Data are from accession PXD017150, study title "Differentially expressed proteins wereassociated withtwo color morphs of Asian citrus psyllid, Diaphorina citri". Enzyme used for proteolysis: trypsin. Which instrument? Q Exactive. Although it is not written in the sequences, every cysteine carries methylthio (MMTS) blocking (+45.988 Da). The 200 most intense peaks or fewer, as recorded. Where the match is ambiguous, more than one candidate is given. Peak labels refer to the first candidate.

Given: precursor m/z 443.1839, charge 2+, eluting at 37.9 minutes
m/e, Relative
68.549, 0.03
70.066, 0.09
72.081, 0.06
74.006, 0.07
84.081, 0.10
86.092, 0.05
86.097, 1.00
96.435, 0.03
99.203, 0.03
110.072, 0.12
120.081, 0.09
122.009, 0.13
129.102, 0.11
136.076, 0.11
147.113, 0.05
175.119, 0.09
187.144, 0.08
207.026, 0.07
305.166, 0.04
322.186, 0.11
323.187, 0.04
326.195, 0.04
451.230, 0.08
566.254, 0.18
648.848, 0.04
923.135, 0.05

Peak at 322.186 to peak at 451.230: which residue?
The gap equals 129.044 and corresponds to glutamate (E), which has a residue mass of 129.043.

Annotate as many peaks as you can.
86.097 imm L/I, 120.081 imm F, 122.009 a1, 175.119 y1, 207.026 b2, 305.166 y2-NH3, 322.186 y2, 323.187 y2 M+1, 451.230 y3, 566.254 y4

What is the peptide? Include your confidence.
CGIDEFR (99%)

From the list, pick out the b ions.
b2.

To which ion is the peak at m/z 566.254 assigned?
At m/z 566.254 the ion is y4, which denotes the last 4 residues (DEFR), charge 1+.